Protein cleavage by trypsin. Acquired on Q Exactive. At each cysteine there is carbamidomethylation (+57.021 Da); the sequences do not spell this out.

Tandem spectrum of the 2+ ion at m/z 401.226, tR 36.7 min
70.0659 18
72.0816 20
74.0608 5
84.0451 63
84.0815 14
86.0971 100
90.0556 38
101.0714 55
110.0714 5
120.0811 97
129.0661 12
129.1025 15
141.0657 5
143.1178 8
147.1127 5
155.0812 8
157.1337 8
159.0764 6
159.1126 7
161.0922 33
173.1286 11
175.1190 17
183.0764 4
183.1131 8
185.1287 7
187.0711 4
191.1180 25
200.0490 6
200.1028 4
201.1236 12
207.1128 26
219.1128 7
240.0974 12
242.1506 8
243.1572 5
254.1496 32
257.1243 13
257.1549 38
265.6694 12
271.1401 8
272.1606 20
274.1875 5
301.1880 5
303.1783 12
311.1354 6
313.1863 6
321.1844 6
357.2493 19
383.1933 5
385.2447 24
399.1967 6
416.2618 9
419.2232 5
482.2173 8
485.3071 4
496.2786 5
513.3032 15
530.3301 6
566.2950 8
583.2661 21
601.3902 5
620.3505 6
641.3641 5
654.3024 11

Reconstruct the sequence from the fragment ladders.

From precursor m/z 401.226 and charge 2+, the neutral mass comes to 800.437 Da.

b fragments, read from the N-terminus, starting with one proton (1.007):
b2 201.1236: +200.1163 = tentatively L/I + S, or T + V, order unknown
b3 272.1606: +71.0370 = A
b4 385.2447: +113.0841 = L/I
b5 513.3032: +128.0585 = Q
b6 641.3641: +128.0609 = Q
Spacing between the final b ion and MH+ minus water: 142.07 = perhaps A + A

Sequence with mass gaps: [200.1163]ALQQ[142.07]. Read L as L or I.

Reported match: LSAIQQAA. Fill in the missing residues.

LS accounts for the 200.1163 gap (calc. 200.116).
AA accounts for the 142.07 gap (calc. 142.074).
Peptide mass: 800.439 Da (calculated).

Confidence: 99%
Ions assigned: Q-NH3 immonium at 84.05 | L/I immonium at 86.10 | y(1) at 90.06 | Q immonium at 101.07 | y(2) at 161.09 | a(2) at 173.13 | b(2)-H2O at 183.11 | b(2) at 201.12 | b(3)-H2O at 254.15 | y(3)-H2O at 271.14 | b(3) at 272.16 | int. AIQ at 313.19 | a(4) at 357.25 | b(4) at 385.24 | y(4)-H2O at 399.20 | a(5) at 485.31 | b(5)-NH3 at 496.28 | b(5) at 513.30 | b(6) at 641.36